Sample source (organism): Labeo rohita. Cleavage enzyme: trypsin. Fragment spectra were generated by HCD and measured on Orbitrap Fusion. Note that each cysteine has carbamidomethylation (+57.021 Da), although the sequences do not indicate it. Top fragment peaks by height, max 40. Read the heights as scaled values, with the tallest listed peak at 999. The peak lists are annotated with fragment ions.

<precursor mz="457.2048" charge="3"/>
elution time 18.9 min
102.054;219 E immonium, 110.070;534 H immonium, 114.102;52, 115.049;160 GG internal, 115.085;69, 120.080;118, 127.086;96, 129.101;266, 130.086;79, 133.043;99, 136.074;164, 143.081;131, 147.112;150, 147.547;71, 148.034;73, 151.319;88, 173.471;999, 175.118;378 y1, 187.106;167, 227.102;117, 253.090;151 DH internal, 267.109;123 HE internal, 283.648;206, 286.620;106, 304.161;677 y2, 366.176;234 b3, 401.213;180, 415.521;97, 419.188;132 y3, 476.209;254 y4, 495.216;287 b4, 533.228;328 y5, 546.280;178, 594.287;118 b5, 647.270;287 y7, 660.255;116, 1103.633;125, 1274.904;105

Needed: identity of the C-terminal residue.
Arginine, written R.

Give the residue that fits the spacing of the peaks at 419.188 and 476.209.
Delta = 57.021; match: glycine (G) (residue mass 57.021).

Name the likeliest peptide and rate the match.
LDHEVEGGGGDER
Reliability: 99%

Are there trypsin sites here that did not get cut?
No missed sites.

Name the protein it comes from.
Dedicator of cytokinesis protein 2 (H4Q32_021241, A0ABQ8M2N4), residues 189 to 201; the same sequence is also encoded elsewhere (other genes: 1).

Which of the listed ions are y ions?
y1, y2, y3, y4, y5 and y7.